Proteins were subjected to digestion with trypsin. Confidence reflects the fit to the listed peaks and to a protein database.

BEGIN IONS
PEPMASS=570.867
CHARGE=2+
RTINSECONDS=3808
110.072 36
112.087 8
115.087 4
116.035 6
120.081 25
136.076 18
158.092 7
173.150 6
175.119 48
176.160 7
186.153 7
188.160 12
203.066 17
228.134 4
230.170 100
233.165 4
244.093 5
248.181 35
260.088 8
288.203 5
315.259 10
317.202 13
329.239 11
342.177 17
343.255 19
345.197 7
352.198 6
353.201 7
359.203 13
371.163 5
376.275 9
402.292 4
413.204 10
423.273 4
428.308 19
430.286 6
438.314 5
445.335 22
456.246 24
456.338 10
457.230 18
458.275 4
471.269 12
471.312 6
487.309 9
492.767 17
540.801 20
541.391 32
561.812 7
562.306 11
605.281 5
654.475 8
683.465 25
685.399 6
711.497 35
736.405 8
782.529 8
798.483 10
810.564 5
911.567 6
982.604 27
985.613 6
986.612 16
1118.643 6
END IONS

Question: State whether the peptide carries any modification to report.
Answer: Yes, this peptide has a TMT 6/10/11-plex tag on the N-terminus.

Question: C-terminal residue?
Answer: It is arginine (R).

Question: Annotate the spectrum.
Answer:
* 175.119 = y1 +R
* 359.203 = y3 +PS
* 458.275 = y4 +V
* 685.399 = y6 +NL
* 798.483 = y7 +L
* 343.255 = b1 +[TMT6plex]-L
* 456.338 = b2 +L
* 683.465 = b4 +NL
* 782.529 = b5 +V
* 158.092 = y1-NH3
* 342.177 = y3-NH3
* 315.259 = a1
* 112.087 = imm. R-NH3
* 230.170 = cleaved tag

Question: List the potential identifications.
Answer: [TMT6plex]-LLNLVPSR, 99%

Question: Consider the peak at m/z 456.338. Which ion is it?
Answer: Assignment for m/z 456.338: b2, i.e. the first 2 residues (LL), charge 1+.